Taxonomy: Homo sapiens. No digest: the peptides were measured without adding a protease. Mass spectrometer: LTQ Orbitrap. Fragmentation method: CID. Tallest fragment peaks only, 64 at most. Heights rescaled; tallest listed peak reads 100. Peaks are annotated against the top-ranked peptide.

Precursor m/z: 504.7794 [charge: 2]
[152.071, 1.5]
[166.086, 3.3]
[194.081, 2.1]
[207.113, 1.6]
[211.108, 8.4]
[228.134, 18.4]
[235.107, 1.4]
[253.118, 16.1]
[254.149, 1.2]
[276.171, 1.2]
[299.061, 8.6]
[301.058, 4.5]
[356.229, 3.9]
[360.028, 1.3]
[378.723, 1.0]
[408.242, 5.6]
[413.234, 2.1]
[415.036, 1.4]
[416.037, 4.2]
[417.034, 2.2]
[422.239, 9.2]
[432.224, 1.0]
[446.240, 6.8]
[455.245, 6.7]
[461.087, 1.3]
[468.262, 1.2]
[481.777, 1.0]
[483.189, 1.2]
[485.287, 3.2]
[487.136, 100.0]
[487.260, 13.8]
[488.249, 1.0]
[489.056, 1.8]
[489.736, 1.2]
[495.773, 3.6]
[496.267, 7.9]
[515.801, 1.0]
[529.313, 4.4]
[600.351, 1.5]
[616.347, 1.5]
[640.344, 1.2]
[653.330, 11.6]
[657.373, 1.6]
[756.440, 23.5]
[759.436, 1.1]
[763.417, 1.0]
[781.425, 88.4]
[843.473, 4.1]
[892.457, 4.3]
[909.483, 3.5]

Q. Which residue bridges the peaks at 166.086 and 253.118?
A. gap=87.032; residue=serine (S); residue mass=87.032

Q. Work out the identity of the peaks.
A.
| m/z | ion |
|---|---|
| 166.086 | y1 |
| 253.118 | y2 |
| 653.330 | y6 |
| 781.425 | y7 |
| 909.483 | y8 |
| 455.245 | y8++ |
| 228.134 | b2 |
| 356.229 | b3 |
| 600.351 | b5 |
| 657.373 | b6 |
| 756.440 | b7 |
| 378.723 | b7++ |
| 843.473 | b8 |
| 422.239 | b8++ |
| 235.107 | y2-H2O |
| 488.249 | y5-H2O |
| 763.417 | y7-H2O |
| 892.457 | y8-NH3 |
| 446.240 | y8-H2O++ |
| 211.108 | b2-NH3 |
| 485.287 | b4-H2O |
| 640.344 | b6-NH3 |
| 413.234 | b8-H2O++ |
| 495.773 | parent-H2O++ |
| 496.267 | parent-NH3++ |
| 254.149 | internal PGV |
| 276.171 | internal KF |

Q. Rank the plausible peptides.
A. {"VQKFPGVSF": "very high, 99%"}